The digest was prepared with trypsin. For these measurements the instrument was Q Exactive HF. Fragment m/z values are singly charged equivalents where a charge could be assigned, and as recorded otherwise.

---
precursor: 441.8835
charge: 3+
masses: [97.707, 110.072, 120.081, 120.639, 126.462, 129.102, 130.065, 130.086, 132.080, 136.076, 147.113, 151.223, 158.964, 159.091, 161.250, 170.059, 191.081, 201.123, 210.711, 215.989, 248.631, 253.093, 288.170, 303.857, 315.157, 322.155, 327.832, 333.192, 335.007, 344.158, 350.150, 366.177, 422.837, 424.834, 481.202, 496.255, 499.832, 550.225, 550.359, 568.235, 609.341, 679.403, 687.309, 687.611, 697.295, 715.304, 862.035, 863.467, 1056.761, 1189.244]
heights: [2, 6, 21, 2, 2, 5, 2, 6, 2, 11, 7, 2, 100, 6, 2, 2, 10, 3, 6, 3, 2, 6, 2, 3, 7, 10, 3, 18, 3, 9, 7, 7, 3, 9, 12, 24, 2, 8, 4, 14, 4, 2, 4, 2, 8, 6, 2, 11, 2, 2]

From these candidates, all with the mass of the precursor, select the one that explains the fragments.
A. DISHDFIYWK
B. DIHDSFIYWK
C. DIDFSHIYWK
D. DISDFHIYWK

Choose B, DIHDSFIYWK. Number of matched b and y ions: 7 for A, 9 for B, 6 for C and 6 for D.

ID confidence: secure, 99%
What each peak is: 147.113 = y1; 333.192 = y2; 496.255 = y3; 248.631 = y3(2+); 609.341 = y4; 366.177 = b3; 481.202 = b4; 568.235 = b5; 715.304 = b6; 129.102 = y1-H2O; 130.086 = y1-NH3; 550.225 = b5-H2O; 697.295 = b6-H2O; 201.123 = a2; 687.309 = a6; 253.093 = int. HD; 322.155 = int. YW-CO; 350.150 = int. YW; 110.072 = immonium H; 120.081 = immonium F; 136.076 = immonium Y; 159.091 = immonium W